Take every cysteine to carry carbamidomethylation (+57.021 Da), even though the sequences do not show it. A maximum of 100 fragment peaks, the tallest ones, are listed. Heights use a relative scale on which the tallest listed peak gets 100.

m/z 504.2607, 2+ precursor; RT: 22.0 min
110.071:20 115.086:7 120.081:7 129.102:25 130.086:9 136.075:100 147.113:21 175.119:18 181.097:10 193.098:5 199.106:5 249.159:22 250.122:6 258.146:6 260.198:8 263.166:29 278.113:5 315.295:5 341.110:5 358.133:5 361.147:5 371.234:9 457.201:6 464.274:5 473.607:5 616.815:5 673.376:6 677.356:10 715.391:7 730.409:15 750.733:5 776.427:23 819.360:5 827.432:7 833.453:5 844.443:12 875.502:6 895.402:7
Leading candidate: YNGAVNEIK
How sure: confident
Mods: none; Chemical formula: C44H70N12O15; Theoretical neutral mass: 1006.5084 Da; Precursor error: -1.5 ppm; Share of listed intensity explained: 47%; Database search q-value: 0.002; Order not shown by the fragments: G3-E7
Peak annotations: 129.102 is y1-H2O, 130.086 is y1-NH3, 136.075 is Y immonium, 147.113 is y1, 250.122 is a2, 260.198 is y2, 278.113 is b2, 371.234 is y3-H2O, 730.409 is y7, 827.432 is y8-NH3, 844.443 is y8

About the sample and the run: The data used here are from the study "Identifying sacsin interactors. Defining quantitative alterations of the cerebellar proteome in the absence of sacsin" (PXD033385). Organisms in this study: Homo sapiens and Mus musculus. The sample: strain: C57BL/6; material: cerebellum; genotype: Sacs knockout; extract: whole tissue lysate (8 M urea); method: Orbitrap Exploris 480. Digestion was done with trypsin. Precursors were fragmented using HCD.